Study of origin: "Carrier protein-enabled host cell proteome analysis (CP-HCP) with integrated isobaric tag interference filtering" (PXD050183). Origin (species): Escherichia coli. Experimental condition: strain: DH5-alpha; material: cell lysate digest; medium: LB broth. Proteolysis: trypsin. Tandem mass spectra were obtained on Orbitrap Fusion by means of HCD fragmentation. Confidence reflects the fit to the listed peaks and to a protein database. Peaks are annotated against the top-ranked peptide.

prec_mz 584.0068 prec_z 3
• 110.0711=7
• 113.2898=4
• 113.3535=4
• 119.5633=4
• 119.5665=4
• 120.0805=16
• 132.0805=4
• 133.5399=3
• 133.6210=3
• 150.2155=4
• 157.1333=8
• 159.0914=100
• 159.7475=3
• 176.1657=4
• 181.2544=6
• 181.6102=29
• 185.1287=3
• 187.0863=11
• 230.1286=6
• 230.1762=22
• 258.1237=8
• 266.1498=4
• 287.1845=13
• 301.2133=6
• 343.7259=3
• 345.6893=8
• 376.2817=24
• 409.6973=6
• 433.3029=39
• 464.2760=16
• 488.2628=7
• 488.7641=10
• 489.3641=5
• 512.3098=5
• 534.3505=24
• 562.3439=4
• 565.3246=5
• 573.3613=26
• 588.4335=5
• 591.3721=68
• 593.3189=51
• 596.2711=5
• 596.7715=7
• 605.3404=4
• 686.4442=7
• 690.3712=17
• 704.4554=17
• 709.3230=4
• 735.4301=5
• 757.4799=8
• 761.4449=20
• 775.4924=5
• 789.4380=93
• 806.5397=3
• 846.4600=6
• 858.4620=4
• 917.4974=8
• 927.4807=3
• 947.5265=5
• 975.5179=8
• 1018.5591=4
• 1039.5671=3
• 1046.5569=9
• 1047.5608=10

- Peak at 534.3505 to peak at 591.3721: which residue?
  The spacing comes out at 57.0216. That corresponds to glycine (G), residue mass 57.0215.

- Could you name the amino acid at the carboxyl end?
  K, lysine.

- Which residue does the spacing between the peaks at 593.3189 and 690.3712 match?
  The interval measures 97.0523 and matches proline (P), residue mass 97.0528.

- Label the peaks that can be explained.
  157.13 internal AI-CO, 159.09 immonium W, 185.13 internal AI, 258.12 internal WA, 287.18 y4-H2O++, 301.21 b1, 343.73 y5-H2O++, 376.28 y1, 433.30 y2, 464.28 b2, 534.35 y3, 565.32 a3, 573.36 y4-H2O, 591.37 y4, 593.32 b3, 686.44 y5-H2O, 690.37 b4, 704.46 y5, 757.48 y6-H2O, 761.44 a5, 775.49 y6, 789.44 b5, 947.53 a6, 975.52 b6, 1018.56 a7, 1046.56 b7, 1047.56 b7 isotope

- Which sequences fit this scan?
  [TMT6plex]-AYEPVWAIGTGK[TMT6plex]
Posterior probability: 99%
Close rivals: nothing close

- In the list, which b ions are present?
  b1, b2, b3, b4, b5, b6 and b7.

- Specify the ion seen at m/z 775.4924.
  The peak at m/z 775.4924 is y6: the last 6 residues (AIGTGK), charge 1+.